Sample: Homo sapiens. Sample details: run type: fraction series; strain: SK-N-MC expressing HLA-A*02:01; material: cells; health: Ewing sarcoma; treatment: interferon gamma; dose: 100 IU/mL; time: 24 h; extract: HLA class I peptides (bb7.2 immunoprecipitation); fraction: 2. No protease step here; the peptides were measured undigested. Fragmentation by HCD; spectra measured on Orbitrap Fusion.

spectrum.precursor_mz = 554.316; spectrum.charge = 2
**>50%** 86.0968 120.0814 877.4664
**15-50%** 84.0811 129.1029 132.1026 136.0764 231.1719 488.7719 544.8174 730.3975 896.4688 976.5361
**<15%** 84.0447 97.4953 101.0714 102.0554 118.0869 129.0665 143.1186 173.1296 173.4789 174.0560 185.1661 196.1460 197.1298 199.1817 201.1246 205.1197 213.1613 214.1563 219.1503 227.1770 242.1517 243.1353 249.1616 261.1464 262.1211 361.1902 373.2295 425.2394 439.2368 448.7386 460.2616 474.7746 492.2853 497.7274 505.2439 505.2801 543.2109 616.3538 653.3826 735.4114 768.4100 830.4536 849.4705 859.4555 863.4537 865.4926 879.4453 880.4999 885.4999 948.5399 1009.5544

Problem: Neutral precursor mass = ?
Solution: 1106.617 Da, the result of (m/z minus 1.00728) times 2.

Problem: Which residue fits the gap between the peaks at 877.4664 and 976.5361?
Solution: The residue mass of valine (V) is 99.0684, which matches the gap of 99.0697.

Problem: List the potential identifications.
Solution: KMLSGVGGFVL
ID confidence: very strong
Runners-up: -

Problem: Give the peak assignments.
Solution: 132.1026 is y1, 231.1719 is y2, 492.2853 is y5, 735.4114 is y8, 373.2295 is b3, 460.2616 is b4, 616.3538 is b6, 730.3975 is b8, 877.4664 is b9, 439.2368 is b9^2, 976.5361 is b10, 488.7719 is b10^2, 859.4555 is b9-H2O, 849.4705 is a9, 948.5399 is a10, 173.1296 is int. LS-CO, 201.1246 is int. LS, 262.1211 is int. GGF, 361.1902 is int. VGGF, 84.0811 is immonium K-NH3, 86.0968 is immonium L/I, 120.0814 is immonium F
Probably mixed in: VLQDARFFL, charge 2, m/z 554.81; its peaks: 213.1613 is b2, 653.3826 is y5, 768.4100 is y6, 830.4536 is b7, 896.4688 is y7, 1009.5544 is y8